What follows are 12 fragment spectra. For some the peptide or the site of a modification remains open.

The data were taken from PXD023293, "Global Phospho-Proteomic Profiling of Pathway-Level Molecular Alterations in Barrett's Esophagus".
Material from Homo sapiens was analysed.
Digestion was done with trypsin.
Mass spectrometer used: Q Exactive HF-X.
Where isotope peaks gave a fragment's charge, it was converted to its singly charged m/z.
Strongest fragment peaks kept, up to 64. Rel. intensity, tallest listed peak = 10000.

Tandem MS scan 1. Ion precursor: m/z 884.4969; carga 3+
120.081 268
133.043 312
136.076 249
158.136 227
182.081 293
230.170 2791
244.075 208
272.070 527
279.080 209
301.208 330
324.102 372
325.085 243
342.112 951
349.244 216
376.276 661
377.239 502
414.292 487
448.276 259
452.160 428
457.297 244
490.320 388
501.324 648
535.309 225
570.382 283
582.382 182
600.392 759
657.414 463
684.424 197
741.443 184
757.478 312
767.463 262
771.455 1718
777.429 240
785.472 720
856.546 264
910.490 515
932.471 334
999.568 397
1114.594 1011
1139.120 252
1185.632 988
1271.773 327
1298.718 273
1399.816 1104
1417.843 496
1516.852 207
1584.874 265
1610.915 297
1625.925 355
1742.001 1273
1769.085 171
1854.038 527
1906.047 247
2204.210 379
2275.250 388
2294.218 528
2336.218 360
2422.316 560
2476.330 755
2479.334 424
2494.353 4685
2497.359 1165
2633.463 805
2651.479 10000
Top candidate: [+229.1629]-FASFIDK[+229.1629]VQFLEQQNK[+229.1629] and a sodium ion in place of a proton (+21.982 Da), position not fixed by the fragments, toss-up
Ion assignments: {"F immonium": 120.081, "whole tag": 230.170, "a1": 349.244, "y1": 376.276, "b1": 377.239, "b2": 448.276, "y2": 490.320, "b3": 535.309, "b6": 910.490, "y10": 1742.001, "b12": 1906.047, "y14": 2204.210, "y15": 2275.250, "prec": 2651.479}

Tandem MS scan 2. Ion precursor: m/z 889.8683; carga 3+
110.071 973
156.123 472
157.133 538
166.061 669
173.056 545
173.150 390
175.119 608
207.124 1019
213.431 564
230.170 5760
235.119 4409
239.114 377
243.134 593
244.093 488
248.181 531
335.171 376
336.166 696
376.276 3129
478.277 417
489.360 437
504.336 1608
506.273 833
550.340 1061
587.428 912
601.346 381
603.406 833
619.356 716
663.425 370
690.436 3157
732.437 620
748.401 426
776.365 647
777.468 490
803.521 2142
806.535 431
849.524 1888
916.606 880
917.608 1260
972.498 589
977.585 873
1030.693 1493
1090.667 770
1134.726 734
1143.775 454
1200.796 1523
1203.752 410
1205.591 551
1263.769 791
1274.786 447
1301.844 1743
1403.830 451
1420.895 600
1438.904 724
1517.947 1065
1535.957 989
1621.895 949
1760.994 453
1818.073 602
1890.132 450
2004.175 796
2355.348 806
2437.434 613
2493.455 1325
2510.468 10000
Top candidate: [+229.1629]-K[+229.1629]FDQLLAEEK[+229.1629]NISSK[+229.1629] as its M+1 isotope, near certain
Explained intensity: 28%
Cleavages seen: 12 of 14
Ion assignments: {"whole tag": 230.170, "y1": 376.276, "y3": 550.340, "b1": 587.428, "y4": 663.425, "y5": 777.468, "b3": 849.524, "b4": 977.585, "b5": 1090.667, "y6": 1134.726, "b6": 1203.752, "y7": 1263.769, "b7": 1274.786, "b8": 1403.830, "y12": 1818.073, "b10": 1890.132, "b11": 2004.175}

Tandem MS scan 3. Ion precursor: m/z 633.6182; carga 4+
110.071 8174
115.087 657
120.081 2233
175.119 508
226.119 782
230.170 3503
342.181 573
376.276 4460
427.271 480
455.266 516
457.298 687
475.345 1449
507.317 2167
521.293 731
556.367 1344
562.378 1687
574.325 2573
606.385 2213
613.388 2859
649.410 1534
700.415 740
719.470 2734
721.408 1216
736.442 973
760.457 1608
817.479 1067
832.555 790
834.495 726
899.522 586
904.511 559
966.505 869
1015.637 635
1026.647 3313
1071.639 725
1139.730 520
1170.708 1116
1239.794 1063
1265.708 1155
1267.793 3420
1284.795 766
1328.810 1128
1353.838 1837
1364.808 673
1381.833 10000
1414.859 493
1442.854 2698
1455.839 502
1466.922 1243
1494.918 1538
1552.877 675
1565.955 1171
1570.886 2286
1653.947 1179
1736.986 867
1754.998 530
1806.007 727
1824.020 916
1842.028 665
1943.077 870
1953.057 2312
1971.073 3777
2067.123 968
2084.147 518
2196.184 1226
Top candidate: [+229.1629]-RK[+229.1629]PADLQNLAPGTHPPFIT, likely
Ion assignments: {"H immonium": 110.071, "F immonium": 120.081, "int(APG)": 226.119, "whole tag": 230.170, "int(PPF)": 342.181, "int(PPFI)": 455.266, "y5": 574.325, "y9": 966.505, "b5": 1026.647, "b6": 1139.730, "a7": 1239.794, "b7": 1267.793, "a8": 1353.838, "b8-NH3": 1364.808, "b8": 1381.833, "a9": 1466.922, "b9": 1494.918, "b10": 1565.955}

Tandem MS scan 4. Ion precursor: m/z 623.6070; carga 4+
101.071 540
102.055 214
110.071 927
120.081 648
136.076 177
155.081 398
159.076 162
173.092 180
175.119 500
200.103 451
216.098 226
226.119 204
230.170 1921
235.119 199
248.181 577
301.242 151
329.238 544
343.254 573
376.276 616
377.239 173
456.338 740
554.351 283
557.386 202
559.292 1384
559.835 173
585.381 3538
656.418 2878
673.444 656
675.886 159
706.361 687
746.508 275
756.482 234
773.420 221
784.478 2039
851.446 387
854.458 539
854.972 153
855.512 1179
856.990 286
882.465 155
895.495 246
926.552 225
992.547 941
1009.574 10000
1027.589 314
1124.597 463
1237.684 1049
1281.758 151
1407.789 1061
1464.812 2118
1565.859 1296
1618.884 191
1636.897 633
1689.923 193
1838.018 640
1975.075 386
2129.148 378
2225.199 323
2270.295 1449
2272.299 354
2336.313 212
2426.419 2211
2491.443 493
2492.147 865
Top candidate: [+229.1629]-LLEAQAATGGIIDPHRNEK[+229.1629], near certain
Explained intensity: 70%
Cleavages seen: 14 of 18
Ion assignments: {"Q immonium": 101.071, "E immonium": 102.055, "H immonium": 110.071, "int(AT-H2O)": 155.081, "int(TG)": 159.076, "int(AT)": 173.092, "int(AQ)": 200.103, "int(TGG)": 216.098, "whole tag": 230.170, "int(PH)": 235.119, "b1": 343.254, "y1": 376.276, "b2": 456.338, "a3": 557.386, "b3": 585.381, "b4": 656.418, "y9 2+": 675.886, "a5": 756.482, "b5": 784.478, "b6": 855.512, "y5-NH3": 895.495, "b7": 926.552, "y6-NH3": 992.547, "y6": 1009.574, "b8": 1027.589, "y7": 1124.597, "y8": 1237.684, "y10": 1407.789, "y11": 1464.812, "y12": 1565.859, "y13-H2O": 1618.884, "y13": 1636.897, "y14-H2O": 1689.923}

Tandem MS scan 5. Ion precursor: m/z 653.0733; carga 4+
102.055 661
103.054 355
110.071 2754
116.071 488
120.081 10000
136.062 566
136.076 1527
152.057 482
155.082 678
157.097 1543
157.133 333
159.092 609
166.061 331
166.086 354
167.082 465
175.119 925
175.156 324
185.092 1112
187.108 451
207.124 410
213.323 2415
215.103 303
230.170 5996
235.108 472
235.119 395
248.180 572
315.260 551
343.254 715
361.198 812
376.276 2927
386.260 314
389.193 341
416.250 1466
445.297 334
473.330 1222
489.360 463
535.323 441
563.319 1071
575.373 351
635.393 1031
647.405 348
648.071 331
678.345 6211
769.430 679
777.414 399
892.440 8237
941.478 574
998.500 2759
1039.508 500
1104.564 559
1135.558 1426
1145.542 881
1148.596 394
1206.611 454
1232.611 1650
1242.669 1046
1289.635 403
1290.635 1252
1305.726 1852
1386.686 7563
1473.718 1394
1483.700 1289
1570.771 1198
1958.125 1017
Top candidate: [+229.1629]-WFDVDFPSPGPHGGDK[+229.1629]ETY, near certain
Explained intensity: 71%
Cleavages seen: 14 of 18
Ion assignments: {"E immonium": 102.055, "H immonium": 110.071, "F immonium": 120.081, "Y immonium": 136.076, "int(PG)": 155.082, "int(PS-CO)": 157.097, "W immonium": 159.092, "int(PS-H2O)": 167.082, "int(PS)": 185.092, "int(DV-CO)": 187.108, "int(PH-CO)": 207.124, "int(DV)": 215.103, "whole tag": 230.170, "int(PH)": 235.119, "int(PGPH)": 389.193, "b1": 416.250, "a2": 535.323, "b2": 563.319, "b3": 678.345, "y4": 769.430, "b4": 777.414, "b5": 892.440, "y6": 941.478, "y7": 998.500, "b6": 1039.508, "y8": 1135.558, "y9": 1232.611, "y10": 1289.635, "y11": 1386.686, "y12": 1473.718, "y13": 1570.771}

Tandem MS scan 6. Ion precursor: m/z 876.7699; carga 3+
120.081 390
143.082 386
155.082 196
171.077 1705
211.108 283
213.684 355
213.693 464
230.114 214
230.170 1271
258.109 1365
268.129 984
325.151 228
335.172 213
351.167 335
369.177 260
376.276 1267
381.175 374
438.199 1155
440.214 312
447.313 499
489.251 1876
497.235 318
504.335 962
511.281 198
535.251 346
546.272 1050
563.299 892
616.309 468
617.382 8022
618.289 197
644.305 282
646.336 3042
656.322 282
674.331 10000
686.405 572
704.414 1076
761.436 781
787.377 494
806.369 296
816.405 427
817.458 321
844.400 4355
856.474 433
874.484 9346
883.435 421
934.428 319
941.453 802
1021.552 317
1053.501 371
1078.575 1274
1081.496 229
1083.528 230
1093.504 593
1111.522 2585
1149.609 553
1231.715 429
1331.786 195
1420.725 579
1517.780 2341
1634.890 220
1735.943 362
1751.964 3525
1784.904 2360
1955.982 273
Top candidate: [+229.1629]-GSDGQP[+15.9949]GPP[+15.9949]GPP[+15.9949]GTAGFP[+15.9949]GSP[+15.9949]GAK[+229.1629], likely
Ion assignments: {"F immonium": 120.081, "int(P[+15.9949]G-CO)": 143.082, "int(GP)": 155.082, "int(P[+15.9949]G)": 171.077, "int(PP[+15.9949])": 211.108, "int(GTA)": 230.114, "whole tag": 230.170, "int(P[+15.9949]GS)": 258.109, "int(P[+15.9949]GP)": 268.129, "int(GPP[+15.9949]G)": 325.151, "int(PP[+15.9949]GT)": 369.177, "y1": 376.276, "int(P[+15.9949]GPP[+15.9949])": 381.175, "int(P[+15.9949]GPP[+15.9949]G)": 438.199, "int(PP[+15.9949]GTA)": 440.214, "y2": 447.313, "b3": 489.251, "int(PP[+15.9949]GTAG)": 497.235, "y3": 504.335, "y8 2+": 511.281, "int(P[+15.9949]GPP[+15.9949]GP)": 535.251, "b4": 546.272, "y4": 617.382, "a5": 646.336, "b5-H2O": 656.322, "b5": 674.331, "y5-H2O": 686.405, "y5": 704.414, "y6": 761.436, "b6": 787.377, "a7": 816.405, "b7": 844.400, "y7-H2O": 856.474, "y7": 874.484, "b8": 941.453, "y8": 1021.552, "y9": 1078.575, "a10": 1083.528, "b10-H2O": 1093.504, "b10": 1111.522, "y10": 1149.609, "y13": 1420.725, "y14": 1517.780, "y17": 1784.904}

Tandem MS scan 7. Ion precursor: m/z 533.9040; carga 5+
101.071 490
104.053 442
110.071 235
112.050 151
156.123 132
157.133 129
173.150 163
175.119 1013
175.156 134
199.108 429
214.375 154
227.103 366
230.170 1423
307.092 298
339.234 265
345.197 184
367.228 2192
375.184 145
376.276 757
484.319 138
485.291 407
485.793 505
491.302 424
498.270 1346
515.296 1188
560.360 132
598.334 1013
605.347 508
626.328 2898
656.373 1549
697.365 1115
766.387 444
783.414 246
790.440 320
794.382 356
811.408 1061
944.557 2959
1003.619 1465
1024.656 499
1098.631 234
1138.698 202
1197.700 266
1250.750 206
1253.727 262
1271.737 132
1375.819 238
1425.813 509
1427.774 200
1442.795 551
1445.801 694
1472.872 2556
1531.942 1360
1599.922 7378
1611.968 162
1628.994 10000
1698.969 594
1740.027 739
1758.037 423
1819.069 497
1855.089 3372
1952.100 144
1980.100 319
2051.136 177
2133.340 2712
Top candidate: [+229.1629]-HMQANPEPPK[+229.1629]K[+229.1629]N[+0.9840]NDK[+229.1629], very likely
Explained intensity: 53%
Cleavages seen: 11 of 14
Ion assignments: {"Q immonium": 101.071, "M immonium": 104.053, "H immonium": 110.071, "int(PE-CO)": 199.108, "int(PE)": 227.103, "whole tag": 230.170, "a1": 339.234, "b1": 367.228, "y1": 376.276, "y2": 491.302, "b2": 498.270, "a3": 598.334, "y3": 605.347, "b3": 626.328, "b4": 697.365, "a5": 783.414, "b5-NH3": 794.382, "b5": 811.408, "int(PPK[+229.1629]K[+229.1629]N[+0.9840])": 1024.656, "int(PPK[+229.1629]K[+229.1629]N[+0.9840]N)": 1138.698, "y7": 1531.942, "y8-NH3": 1611.968, "y8": 1628.994, "y9-H2O": 1740.027, "y9": 1758.037, "y10": 1855.089, "y11-NH3": 1952.100}

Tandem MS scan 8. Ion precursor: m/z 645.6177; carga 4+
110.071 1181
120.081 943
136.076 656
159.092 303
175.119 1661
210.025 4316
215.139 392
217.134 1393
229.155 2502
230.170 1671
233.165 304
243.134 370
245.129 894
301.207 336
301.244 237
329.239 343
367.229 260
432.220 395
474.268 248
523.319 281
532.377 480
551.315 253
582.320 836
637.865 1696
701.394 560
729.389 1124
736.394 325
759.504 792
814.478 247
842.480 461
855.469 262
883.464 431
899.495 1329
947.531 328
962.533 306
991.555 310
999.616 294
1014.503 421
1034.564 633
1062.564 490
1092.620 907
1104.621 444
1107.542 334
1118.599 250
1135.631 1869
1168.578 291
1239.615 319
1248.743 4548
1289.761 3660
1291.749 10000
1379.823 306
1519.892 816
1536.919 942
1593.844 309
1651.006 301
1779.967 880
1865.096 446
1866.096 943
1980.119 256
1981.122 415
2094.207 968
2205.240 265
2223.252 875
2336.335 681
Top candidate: PFLELDTNLPANRVPAGLEK[+229.1629]R, likely
Ion assignments: {"F immonium": 120.081, "y1": 175.119, "a2": 217.134, "whole tag": 230.170, "b2": 245.129, "y2": 532.377, "y7": 999.616, "y12-NH3": 1519.892, "y12": 1536.919, "y15": 1865.096, "y15 13C": 1866.096, "y16": 1980.119, "y16 13C": 1981.122}

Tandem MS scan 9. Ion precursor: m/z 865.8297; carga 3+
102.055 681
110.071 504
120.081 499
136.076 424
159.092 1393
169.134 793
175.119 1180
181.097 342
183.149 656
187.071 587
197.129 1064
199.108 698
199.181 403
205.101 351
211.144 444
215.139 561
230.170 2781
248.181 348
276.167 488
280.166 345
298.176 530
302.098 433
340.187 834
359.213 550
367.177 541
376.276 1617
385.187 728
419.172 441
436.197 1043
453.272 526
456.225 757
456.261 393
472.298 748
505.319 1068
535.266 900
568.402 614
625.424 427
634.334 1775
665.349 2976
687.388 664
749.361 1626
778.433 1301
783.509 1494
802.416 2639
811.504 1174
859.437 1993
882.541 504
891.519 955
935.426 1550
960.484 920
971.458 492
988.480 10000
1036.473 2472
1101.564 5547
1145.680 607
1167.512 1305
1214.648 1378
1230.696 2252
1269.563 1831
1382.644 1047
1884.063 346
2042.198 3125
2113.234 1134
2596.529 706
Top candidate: VPTWAPLK[+229.1629]GWPLELIC[+57.0215]EK[+229.1629], very likely
Explained intensity: 32%
Cleavages seen: 8 of 17
Ion assignments: {"E immonium": 102.055, "W immonium": 159.092, "a2": 169.134, "b2": 197.129, "whole tag": 230.170, "b3-H2O": 280.166, "b3": 298.176, "int(PLE)": 340.187, "int(PTW-H2O)": 367.177, "y1": 376.276, "int(PTW)": 385.187, "int(PLEL)": 453.272, "int(PTWA)": 456.225, "y2": 505.319, "int(PLK[+229.1629])": 568.402, "int(PLK[+229.1629]G)": 625.424, "b6-H2O": 634.334, "y3": 665.349, "y4": 778.433, "int(PLK[+229.1629]GW)": 811.504, "y5": 891.519, "y8": 1230.696}

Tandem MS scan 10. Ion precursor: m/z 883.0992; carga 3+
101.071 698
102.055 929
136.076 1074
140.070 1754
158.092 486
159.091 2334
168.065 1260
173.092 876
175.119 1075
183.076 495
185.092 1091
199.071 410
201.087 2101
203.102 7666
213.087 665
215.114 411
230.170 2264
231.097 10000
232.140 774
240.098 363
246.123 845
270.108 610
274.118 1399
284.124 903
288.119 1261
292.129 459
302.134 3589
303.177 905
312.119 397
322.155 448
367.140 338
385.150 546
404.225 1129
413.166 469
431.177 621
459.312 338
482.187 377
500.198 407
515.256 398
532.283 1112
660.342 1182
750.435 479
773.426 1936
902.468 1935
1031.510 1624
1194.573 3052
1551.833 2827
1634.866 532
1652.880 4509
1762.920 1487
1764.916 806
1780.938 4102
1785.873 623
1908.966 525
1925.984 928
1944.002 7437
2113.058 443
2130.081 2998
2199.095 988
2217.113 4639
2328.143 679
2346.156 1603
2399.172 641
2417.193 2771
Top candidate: TEAESWYQTK[+229.1629]YEELQQTAGR, near certain
Explained intensity: 91%
Cleavages seen: 18 of 19
Ion assignments: {"Q immonium": 101.071, "E immonium": 102.055, "Y immonium": 136.076, "y1-NH3": 158.092, "W immonium": 159.091, "int(TA)": 173.092, "y1": 175.119, "int(EA-H2O)": 183.076, "int(EA)": 201.087, "a2": 203.102, "b2-H2O": 213.087, "y2-NH3": 215.114, "whole tag": 230.170, "b2": 231.097, "y2": 232.140, "int(SW-CO)": 246.123, "int(AES-H2O)": 270.108, "int(SW)": 274.118, "b3-H2O": 284.124, "int(AES)": 288.119, "int(YQ)": 292.129, "b3": 302.134, "y3": 303.177, "y4": 404.225, "b4-H2O": 413.166, "b4": 431.177, "int(TK[+229.1629])": 459.312, "b5-H2O": 500.198, "y5-NH3": 515.256, "y5": 532.283, "y6": 660.342, "int(YQTK[+229.1629])": 750.435, "y7": 773.426, "y8": 902.468, "y9": 1031.510, "y10": 1194.573, "y11": 1551.833, "y12-H2O": 1634.866, "y12": 1652.880, "y13-H2O": 1762.920, "y13": 1780.938, "y14-H2O": 1925.984, "y14": 1944.002, "y15-NH3": 2113.058, "y15": 2130.081, "y16-H2O": 2199.095, "y16": 2217.113, "y17-H2O": 2328.143, "y17": 2346.156, "y18-H2O": 2399.172, "y18": 2417.193}

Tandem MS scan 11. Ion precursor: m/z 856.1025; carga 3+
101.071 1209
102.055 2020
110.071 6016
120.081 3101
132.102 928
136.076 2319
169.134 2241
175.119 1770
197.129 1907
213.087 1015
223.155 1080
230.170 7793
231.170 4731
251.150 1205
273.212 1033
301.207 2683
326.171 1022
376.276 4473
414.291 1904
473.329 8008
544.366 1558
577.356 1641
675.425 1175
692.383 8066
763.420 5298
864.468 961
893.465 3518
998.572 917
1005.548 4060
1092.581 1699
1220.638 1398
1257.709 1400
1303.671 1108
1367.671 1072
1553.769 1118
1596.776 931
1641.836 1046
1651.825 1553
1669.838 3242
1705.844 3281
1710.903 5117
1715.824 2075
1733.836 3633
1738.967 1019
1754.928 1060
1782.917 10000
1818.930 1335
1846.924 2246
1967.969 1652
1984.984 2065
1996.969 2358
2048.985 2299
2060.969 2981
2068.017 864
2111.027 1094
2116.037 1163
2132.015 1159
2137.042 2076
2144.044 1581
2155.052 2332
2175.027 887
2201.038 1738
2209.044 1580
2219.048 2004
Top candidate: [+229.1629]-ALYDAELSQM[+15.9949]QTHISDTSVVL, near certain
Explained intensity: 57%
Cleavages seen: 15 of 20
Ion assignments: {"Q immonium": 101.071, "E immonium": 102.055, "H immonium": 110.071, "y1": 132.102, "Y immonium": 136.076, "whole tag": 230.170, "y2": 231.170, "a1": 273.212, "b1": 301.207, "b2": 414.291, "b3": 577.356, "b4": 692.383, "b5": 763.420, "b7": 1005.548, "b8": 1092.581, "b9": 1220.638, "b10-CH4SO": 1303.671, "b10": 1367.671, "b12": 1596.776, "b13-CH4SO": 1669.838, "a13": 1705.844, "b13-H2O": 1715.824, "b13": 1733.836, "b14-CH4SO": 1782.917, "a14": 1818.930, "b14": 1846.924, "b16-CH4SO": 1984.984, "b16": 2048.985, "b17-H2O": 2132.015, "b18-H2O": 2219.048}

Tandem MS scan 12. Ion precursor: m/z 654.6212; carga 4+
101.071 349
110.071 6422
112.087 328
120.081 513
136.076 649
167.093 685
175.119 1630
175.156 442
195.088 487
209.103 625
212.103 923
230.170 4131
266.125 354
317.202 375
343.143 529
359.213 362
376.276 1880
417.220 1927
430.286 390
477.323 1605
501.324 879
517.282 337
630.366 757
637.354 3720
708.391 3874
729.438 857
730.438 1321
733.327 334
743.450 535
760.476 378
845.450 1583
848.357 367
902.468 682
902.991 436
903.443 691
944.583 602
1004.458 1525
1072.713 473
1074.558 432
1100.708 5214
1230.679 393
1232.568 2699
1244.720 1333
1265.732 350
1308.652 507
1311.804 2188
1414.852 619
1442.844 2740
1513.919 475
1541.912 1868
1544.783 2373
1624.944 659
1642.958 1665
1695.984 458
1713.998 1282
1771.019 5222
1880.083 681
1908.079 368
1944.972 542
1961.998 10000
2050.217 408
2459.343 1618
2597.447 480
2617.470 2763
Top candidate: [+229.1629]-EGTLLK[+229.1629]PNMVTAGHAC[+57.0215]TK[+229.1629], near certain
Explained intensity: 59%
Cleavages seen: 15 of 17
Ion assignments: {"H immonium": 110.071, "int(GH-CO)": 167.093, "int(GH)": 195.088, "int(HA)": 209.103, "int(PN)": 212.103, "whole tag": 230.170, "int(AGH)": 266.125, "int(PNM)": 343.143, "b1": 359.213, "y1": 376.276, "y2": 477.323, "b3": 517.282, "b4": 630.366, "y3": 637.354, "y4": 708.391, "b5": 743.450, "y5": 845.450, "y6": 902.468, "a6": 1072.713, "y8": 1074.558, "b6": 1100.708, "b8": 1311.804, "a9": 1414.852, "b9": 1442.844, "a10": 1513.919, "b10": 1541.912, "b11-H2O": 1624.944, "b11": 1642.958, "b12-H2O": 1695.984, "b12": 1713.998, "b13": 1771.019, "a14": 1880.083, "b14": 1908.079}